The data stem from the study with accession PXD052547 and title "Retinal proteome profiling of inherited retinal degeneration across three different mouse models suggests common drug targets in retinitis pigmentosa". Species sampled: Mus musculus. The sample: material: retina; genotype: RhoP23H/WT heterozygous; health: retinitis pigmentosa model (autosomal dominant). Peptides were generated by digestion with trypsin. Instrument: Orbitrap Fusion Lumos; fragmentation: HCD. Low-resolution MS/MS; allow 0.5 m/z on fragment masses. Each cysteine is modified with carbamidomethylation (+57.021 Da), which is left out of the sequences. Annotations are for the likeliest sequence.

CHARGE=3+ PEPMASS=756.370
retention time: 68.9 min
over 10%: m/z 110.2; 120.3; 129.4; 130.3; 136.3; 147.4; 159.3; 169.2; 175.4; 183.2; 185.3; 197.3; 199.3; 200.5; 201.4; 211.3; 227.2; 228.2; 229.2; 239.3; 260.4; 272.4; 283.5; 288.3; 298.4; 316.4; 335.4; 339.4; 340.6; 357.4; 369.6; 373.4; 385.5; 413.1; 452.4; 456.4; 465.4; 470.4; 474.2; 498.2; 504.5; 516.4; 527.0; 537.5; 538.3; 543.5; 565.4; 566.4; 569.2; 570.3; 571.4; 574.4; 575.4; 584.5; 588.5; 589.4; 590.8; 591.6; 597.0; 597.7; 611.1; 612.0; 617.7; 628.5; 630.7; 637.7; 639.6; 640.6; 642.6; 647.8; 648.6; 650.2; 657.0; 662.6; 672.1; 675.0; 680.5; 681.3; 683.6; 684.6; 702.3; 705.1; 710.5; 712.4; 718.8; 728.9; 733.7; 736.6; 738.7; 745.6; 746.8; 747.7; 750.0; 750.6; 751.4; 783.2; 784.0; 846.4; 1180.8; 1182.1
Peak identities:
175.4: y1
456.4: y4
569.2: y5
1180.8: y11
590.8: y11(2+)
647.8: y12(2+)
705.1: y13(2+)
783.2: y15(2+)
229.2: b2
316.4: b3
516.4: b5
702.3: b6
750.0: b14(2+)
745.6: y14-H2O(2+)
498.2: b5-H2O
288.3: a3
110.2: H immonium
159.3: W immonium
Proposed peptides: {"IDSAEWGVDLPSVEAQLGSHR with an M+1 precursor": "50%", "IDSAEWGVDLPSVEAQ[Deamidated]LGSHR": "20%"}